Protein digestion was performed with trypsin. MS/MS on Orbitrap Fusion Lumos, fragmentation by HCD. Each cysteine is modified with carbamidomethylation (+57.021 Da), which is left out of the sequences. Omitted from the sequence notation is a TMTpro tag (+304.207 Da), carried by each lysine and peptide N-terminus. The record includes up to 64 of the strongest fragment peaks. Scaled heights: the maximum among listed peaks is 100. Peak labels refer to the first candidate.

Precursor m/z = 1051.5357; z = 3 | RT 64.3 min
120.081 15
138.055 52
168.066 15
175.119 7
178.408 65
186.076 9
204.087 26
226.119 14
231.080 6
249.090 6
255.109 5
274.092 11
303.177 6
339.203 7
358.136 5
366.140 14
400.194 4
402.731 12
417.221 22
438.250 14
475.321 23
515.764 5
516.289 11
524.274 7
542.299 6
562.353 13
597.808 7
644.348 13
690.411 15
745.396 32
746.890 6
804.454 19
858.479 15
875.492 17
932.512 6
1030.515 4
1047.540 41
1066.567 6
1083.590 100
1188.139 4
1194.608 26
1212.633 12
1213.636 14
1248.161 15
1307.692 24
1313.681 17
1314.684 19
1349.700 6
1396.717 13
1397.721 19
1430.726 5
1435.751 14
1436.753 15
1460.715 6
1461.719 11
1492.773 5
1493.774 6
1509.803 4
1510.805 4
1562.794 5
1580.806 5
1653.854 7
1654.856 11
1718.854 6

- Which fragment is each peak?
  120.081: immonium F | 175.119: y1 | 226.119: int. PQ | 231.080: int. M(+15.99)T-H2O | 249.090: int. M(+15.99)T | 303.177: y2 | 339.203: int. PQI | 358.136: int. NAGD | 400.194: y3-NH3 | 417.221: y3 | 475.321: b2 | 516.289: y4 | 542.299: y9^2 | 562.353: b3 | 644.348: y5 | 690.411: b4 | 745.396: y6 | 804.454: b5 | 858.479: y7 | 875.492: b6 | 932.512: b7 | 1030.515: b8-NH3 | 1047.540: b8 | 1066.567: y9-NH3 | 1083.590: y9 | 1194.608: b9 | 1212.633: y10 | 1213.636: y10 iso1 | 1307.692: b10 | 1313.681: y11 | 1314.684: y11 iso1 | 1396.717: y12-CH4SO | 1397.721: y12-CH4SO iso1 | 1435.751: b11 | 1436.753: b11 iso1 | 1460.715: y12 | 1492.773: b12 | 1493.774: b12 iso1 | 1509.803: y13-CH4SO | 1510.805: y13-CH4SO iso1 | 1653.854: y15-CH4SO | 1654.856: y15-CH4SO iso1

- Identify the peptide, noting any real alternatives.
  GISQNAGDFLQGSIM(+15.99)TEPQITQVNQR
Probability correct: 99%

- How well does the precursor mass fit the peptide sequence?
  The calculated m/z is 1051.5370, so the error is -1.3 ppm.

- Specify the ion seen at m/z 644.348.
  That peak, m/z 644.348, is y5: the last 5 residues (QVNQR), charge 1+.

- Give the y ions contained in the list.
  y1, y2, y3, y4, y5, y6, y7, y9, y10, y11 and y12.